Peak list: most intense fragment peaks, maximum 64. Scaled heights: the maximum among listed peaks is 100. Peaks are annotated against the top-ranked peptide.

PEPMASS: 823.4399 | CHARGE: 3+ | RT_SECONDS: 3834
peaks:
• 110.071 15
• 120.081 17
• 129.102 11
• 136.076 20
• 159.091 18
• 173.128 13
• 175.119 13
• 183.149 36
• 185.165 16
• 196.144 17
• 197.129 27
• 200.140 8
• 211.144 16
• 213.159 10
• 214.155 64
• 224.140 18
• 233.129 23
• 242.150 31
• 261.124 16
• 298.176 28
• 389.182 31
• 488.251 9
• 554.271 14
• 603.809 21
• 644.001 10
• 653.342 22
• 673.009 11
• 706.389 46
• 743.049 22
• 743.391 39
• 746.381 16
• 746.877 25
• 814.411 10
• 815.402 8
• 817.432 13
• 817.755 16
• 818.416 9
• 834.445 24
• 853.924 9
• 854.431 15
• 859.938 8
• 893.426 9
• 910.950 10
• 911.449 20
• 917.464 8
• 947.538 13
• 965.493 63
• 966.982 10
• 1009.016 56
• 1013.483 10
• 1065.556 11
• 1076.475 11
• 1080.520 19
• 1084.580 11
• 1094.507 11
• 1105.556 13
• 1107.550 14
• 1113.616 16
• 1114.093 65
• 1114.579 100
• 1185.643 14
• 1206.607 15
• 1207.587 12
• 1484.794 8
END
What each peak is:
ion	m/z
imm H	110.071
imm Y	136.076
y1	175.119
a2	214.155
b2-H2O	224.140
b2	242.150
PIS internal	298.176
y6	706.389
parent-H2O 3+	817.432
parent-NH3 3+	817.755
y7	834.445
y15 2+	859.938
y8	947.538
y17 2+	965.493
y18 2+	1009.016
y19 2+	1065.556
y9	1084.580
y20-NH3 2+	1105.556
y20 2+	1114.093
y10	1185.643
y13	1484.794
Candidate peptides:
1. QLPISPNAYADITHLQPGTLYR | 0.99
PTMs: none
Calculated monoisotopic mass: 2467.2860 Da
Precursor mass error: +4.8 ppm
Matched intensity: 42%
Backbone bonds with an ion: 12 of 21
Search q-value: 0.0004
Neutral mass: 2467.298 Da
Order taken from the database: Q1-L2, P6-N7, A8-Y9, A10-I12, P17-Y21

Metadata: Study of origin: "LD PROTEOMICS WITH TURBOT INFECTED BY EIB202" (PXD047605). The sample comes from Scophthalmus maximus. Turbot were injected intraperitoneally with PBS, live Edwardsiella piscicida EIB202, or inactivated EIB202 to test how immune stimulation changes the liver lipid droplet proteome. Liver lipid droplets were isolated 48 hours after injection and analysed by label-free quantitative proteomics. Experimental condition: material: liver lipid droplets; time: 48 hours post-injection; treatment: PBS injection (control). Protein digestion was performed with trypsin. Spectra were recorded on Q Exactive HF using HCD fragmentation.